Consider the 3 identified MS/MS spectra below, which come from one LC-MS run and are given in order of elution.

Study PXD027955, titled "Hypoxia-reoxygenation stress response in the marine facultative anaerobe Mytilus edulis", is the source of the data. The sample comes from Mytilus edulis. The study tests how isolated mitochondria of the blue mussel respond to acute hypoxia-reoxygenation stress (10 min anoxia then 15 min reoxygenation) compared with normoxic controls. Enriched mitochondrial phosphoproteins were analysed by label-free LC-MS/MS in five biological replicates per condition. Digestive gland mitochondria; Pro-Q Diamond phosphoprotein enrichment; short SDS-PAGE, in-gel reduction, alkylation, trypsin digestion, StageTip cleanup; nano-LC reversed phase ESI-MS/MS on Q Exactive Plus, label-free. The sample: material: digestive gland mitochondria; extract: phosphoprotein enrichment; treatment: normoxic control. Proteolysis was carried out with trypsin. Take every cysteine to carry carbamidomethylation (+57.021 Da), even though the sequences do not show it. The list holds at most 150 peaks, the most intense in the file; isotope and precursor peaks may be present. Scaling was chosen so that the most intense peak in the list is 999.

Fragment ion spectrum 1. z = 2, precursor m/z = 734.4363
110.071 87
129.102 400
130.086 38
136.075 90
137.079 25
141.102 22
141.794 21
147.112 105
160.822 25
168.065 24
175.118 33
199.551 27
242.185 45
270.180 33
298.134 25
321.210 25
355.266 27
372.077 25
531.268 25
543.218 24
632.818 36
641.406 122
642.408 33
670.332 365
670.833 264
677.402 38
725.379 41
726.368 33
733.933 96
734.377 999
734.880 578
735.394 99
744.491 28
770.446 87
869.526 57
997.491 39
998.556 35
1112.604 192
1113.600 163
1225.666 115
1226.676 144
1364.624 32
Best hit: IKINEVEPIKQR isolated at M+1
Confidence: 0.99
Backbone bonds with an ion: 8 of 11
Source protein: Glucosidase II subunit alpha (MEDL_10364, A0A8S3QER1)
Protein positions: 94-105
Labelled peaks:
| m/z | ion |
|---|---|
| 175.118 | y1 |
| 242.185 | b2 |
| 355.266 | b3 |
| 641.406 | y5 |
| 642.408 | y5 13C |
| 677.402 | y11++ |
| 733.933 | precursor++ |
| 770.446 | y6 |
| 869.526 | y7 |
| 998.556 | y8 |
| 1112.604 | y9 |
| 1113.600 | y9 13C |
| 1225.666 | y10 |
| 1226.676 | y10 13C |

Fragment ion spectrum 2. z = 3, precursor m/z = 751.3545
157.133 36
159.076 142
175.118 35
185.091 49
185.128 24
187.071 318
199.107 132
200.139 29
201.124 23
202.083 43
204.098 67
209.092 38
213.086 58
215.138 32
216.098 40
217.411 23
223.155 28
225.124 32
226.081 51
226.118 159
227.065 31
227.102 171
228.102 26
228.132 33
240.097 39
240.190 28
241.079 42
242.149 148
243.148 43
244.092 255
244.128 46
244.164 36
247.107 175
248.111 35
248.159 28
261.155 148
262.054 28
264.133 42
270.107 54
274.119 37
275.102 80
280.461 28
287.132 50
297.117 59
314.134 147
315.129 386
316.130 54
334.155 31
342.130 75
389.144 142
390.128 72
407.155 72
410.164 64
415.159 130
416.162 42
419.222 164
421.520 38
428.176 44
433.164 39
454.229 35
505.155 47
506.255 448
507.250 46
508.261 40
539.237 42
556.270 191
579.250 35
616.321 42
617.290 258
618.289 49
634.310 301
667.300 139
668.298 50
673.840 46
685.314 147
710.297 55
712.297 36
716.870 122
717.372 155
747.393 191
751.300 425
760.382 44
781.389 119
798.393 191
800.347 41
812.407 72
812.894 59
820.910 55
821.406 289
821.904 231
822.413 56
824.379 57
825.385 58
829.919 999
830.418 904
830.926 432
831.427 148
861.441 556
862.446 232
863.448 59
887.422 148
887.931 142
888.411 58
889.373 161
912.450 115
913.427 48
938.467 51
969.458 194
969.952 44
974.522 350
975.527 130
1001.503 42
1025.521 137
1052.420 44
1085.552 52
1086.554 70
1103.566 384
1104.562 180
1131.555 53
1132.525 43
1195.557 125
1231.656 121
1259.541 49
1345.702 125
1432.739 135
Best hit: ADQYDPESNKEINLQSGTNK isolated at M+1
Confidence: 0.99
Backbone bonds with an ion: 16 of 19
Source protein: Calponin (MEDL_50332, A0A8S3TXL1)
Protein positions: 54-73
Labelled peaks:
| m/z | ion |
|---|---|
| 159.076 | a2 |
| 185.091 | DP-CO internal |
| 187.071 | b2 |
| 199.107 | PE-CO internal |
| 200.139 | IN-CO internal |
| 202.083 | SN internal |
| 209.092 | PE-H2O internal |
| 213.086 | DP internal |
| 216.098 | QS internal |
| 227.102 | PE internal |
| 228.102 | PE internal 13C |
| 228.132 | IN internal |
| 242.149 | LQ internal |
| 244.092 | DQ internal |
| 244.128 | y2-NH3 |
| 261.155 | y2 |
| 287.132 | a3 |
| 297.117 | b3-H2O |
| 314.134 | PES internal |
| 315.129 | b3 |
| 316.130 | b3 13C |
| 342.130 | DPE internal |
| 407.155 | DQY internal |
| 419.222 | y4 |
| 428.176 | PESN internal |
| 506.255 | y5 |
| 556.270 | PESNK internal |
| 617.290 | y6-NH3 |
| 618.289 | y6-NH3 13C |
| 634.310 | y6 |
| 685.314 | PESNKE internal |
| 716.870 | y13++ |
| 717.372 | y13++ 13C |
| 747.393 | y7 |
| 781.389 | y14++ |
| 820.910 | y15-H2O++ |
| 821.406 | y15-NH3++ |
| 821.904 | y15-NH3++ 13C |
| 822.413 | y15-NH3++ 13C2 |
| 829.919 | y15++ |
| 830.418 | y15++ 13C |
| 830.926 | y15++ 13C2 |
| 831.427 | y15++ 13C3 |
| 861.441 | y8 |
| 862.446 | y8 13C |
| 863.448 | y8 13C2 |
| 887.422 | y16++ |
| 887.931 | y16++ 13C |
| 974.522 | y9 |
| 975.527 | y9 13C |
| 1085.552 | y10-H2O |
| 1086.554 | y10-H2O 13C |
| 1103.566 | y10 |
| 1104.562 | y10 13C |
| 1231.656 | y11 |
| 1345.702 | y12 |
| 1432.739 | y13 |

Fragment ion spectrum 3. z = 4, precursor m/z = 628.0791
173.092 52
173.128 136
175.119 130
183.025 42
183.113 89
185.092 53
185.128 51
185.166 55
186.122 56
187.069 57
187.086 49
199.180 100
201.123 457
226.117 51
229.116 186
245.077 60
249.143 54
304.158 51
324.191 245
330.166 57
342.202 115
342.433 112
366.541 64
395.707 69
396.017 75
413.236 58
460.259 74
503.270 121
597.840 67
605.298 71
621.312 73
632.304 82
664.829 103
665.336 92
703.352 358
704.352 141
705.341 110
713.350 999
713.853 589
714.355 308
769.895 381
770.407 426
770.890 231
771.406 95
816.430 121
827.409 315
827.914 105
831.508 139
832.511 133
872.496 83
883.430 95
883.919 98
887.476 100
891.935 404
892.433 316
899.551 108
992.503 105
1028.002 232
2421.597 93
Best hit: EVILATVEDLPSWVHFPDRER isolated at M+1
Confidence: 0.99
Backbone bonds with an ion: 11 of 20
Source protein: Uncharacterized protein (MEDL_63220, A0A8S3V9R3)
Protein positions: 86-106
Labelled peaks:
| m/z | ion |
|---|---|
| 173.092 | AT internal |
| 175.119 | y1 |
| 185.092 | PS internal |
| 185.128 | LA internal |
| 201.123 | a2 |
| 229.116 | b2 |
| 245.077 | ED internal |
| 304.158 | y2 |
| 324.191 | b3-H2O |
| 330.166 | TVE internal |
| 342.202 | b3 |
| 460.259 | y3 |
| 621.312 | y9++ |
| 664.829 | y10++ |
| 665.336 | y10++ 13C |
| 713.350 | y11++ |
| 713.853 | y11++ 13C |
| 714.355 | y11++ 13C2 |
| 769.895 | y12++ |
| 827.409 | y13++ |
| 827.914 | y13++ 13C |
| 883.430 | y14-NH3++ |
| 891.935 | y14++ |
| 892.433 | y14++ 13C |